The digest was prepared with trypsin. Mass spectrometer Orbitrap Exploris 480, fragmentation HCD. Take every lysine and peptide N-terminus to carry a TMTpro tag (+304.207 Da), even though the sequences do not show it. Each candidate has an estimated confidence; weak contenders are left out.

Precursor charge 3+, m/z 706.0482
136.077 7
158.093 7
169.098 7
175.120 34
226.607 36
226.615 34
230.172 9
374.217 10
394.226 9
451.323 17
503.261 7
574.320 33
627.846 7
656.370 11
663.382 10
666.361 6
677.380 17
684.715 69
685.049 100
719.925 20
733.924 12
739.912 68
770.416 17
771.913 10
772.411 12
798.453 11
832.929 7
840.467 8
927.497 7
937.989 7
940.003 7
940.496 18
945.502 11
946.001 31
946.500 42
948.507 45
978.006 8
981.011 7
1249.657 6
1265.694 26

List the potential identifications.
GPDGRPLQEVIM(ox)EQAR
Probability correct: 0.99
Other contenders: none close

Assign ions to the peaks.
mz,ion
175.120,y1
374.217,y3
503.261,y4
771.913,y13²⁺
574.320,b3
394.226,b5²⁺
627.846,b9²⁺
677.380,b10²⁺
733.924,b11²⁺
158.093,y1-NH3
798.453,y7-CH4SO
927.497,y8-CH4SO
1265.694,y11-CH4SO
739.912,y13-CH4SO²⁺
770.416,b5-NH3
684.715,precursor-CH4SO³⁺
685.049,precursor-CH4SO³⁺ M+1
772.411,y13²⁺ M+1

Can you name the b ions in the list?
b3, b5, b9, b10 and b11.

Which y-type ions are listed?
y1, y3, y4 and y13.

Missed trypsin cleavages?
None present.

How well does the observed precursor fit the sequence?
The expected m/z is 706.0429, making the error +7.6 ppm.